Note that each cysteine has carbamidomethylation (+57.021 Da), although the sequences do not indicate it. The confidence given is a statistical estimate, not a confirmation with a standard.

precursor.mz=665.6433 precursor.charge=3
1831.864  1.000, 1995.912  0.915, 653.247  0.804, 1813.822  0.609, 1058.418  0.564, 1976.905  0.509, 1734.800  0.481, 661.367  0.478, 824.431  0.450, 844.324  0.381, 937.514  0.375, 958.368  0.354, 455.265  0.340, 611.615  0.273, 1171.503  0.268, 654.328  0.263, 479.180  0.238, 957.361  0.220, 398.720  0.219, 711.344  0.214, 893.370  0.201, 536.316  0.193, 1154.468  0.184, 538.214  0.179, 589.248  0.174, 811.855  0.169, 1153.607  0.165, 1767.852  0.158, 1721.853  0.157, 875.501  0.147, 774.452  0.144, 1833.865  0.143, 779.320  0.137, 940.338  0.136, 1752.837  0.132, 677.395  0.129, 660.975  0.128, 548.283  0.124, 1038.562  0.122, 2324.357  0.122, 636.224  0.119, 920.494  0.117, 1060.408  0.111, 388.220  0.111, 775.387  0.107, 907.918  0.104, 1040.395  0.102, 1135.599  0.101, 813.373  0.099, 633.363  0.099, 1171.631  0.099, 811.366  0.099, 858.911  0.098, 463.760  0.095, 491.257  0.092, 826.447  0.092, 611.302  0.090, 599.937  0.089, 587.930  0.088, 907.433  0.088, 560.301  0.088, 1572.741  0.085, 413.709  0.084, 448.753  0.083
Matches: {"M[+15.9949]DIEAYFERIGYQSTR": "good"}
Modifications: oxidation on M1
Chemical formula: C87H131N23O29S
Precursor error: -6.2 ppm
Cleavages seen: 4 of 15
Protein match: Arylamine N-acetyltransferase 2 (Nat2, P50295)
Protein's organism: Mus musculus
Measured neutral mass: 1993.908 Da
Assignments:
1831.864  1.000 "n/a", 1995.912  0.915 "n/a", 653.247  0.804 "n/a", 1813.822  0.609 "n/a", 1058.418  0.564 "n/a", 1976.905  0.509 "n/a", 1734.800  0.481 "n/a", 661.367  0.478 "n/a", 824.431  0.450 "y7", 844.324  0.381 "n/a", 937.514  0.375 "n/a", 958.368  0.354 "n/a", 455.265  0.340 "n/a", 611.615  0.273 "n/a", 1171.503  0.268 "b9", 654.328  0.263 "y5", 479.180  0.238 "n/a", 957.361  0.220 "n/a", 398.720  0.219 "n/a", 711.344  0.214 "y6", 893.370  0.201 "n/a", 536.316  0.193 "n/a", 1154.468  0.184 "b9-17", 538.214  0.179 "n/a", 589.248  0.174 "n/a", 811.855  0.169 "n/a", 1153.607  0.165 "n/a", 1767.852  0.158 "n/a", 1721.853  0.157 "n/a", 875.501  0.147 "n/a", 774.452  0.144 "n/a", 1833.865  0.143 "n/a", 779.320  0.137 "n/a", 940.338  0.136 "n/a", 1752.837  0.132 "n/a", 677.395  0.129 "n/a", 660.975  0.128 "n/a", 548.283  0.124 "n/a", 1038.562  0.122 "n/a", 2324.357  0.122 "n/a", 636.224  0.119 "n/a", 920.494  0.117 "n/a", 1060.408  0.111 "n/a", 388.220  0.111 "n/a", 775.387  0.107 "n/a", 907.918  0.104 "n/a", 1040.395  0.102 "n/a", 1135.599  0.101 "n/a", 813.373  0.099 "n/a", 633.363  0.099 "n/a", 1171.631  0.099 "n/a", 811.366  0.099 "n/a", 858.911  0.098 "n/a", 463.760  0.095 "n/a", 491.257  0.092 "y4", 826.447  0.092 "n/a", 611.302  0.090 "n/a", 599.937  0.089 "n/a", 587.930  0.088 "n/a", 907.433  0.088 "n/a", 560.301  0.088 "n/a", 1572.741  0.085 "n/a", 413.709  0.084 "n/a", 448.753  0.083 "n/a"

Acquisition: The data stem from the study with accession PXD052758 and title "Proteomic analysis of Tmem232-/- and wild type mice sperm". Organism of origin: Mus musculus. Conditions of this sample: material: sperm from caudal epididymis; time: 8 weeks old; multiplexed genotypes: Tmem232 knockout and wild type. Digestion: trypsin. Instrument | timsTOF Pro. Charge deconvolution was applied to those fragments whose charge was readable.